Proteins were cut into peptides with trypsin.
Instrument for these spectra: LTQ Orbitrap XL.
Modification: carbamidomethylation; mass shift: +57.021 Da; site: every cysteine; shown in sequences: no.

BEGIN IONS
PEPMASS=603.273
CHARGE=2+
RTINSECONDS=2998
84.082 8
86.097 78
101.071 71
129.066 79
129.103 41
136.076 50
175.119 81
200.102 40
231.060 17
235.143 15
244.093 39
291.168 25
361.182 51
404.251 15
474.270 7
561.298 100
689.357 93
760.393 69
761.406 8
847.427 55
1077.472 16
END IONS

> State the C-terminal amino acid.
Arginine (R).

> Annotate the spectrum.
ion	m/z
immonium L/I	86.097
a2	101.071
b2	129.066
y1	175.119
internal AQ	200.102
internal DD	231.060
b3	244.093
y3	361.182
y4	474.270
y5	561.298
y6	689.357
y7	760.393
y8	847.427
y10	1077.472

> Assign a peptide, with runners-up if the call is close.
GADDSAQSIADR [firm, 99%]

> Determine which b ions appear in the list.
b2 and b3.

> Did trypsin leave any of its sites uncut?
Missed cleavages: none.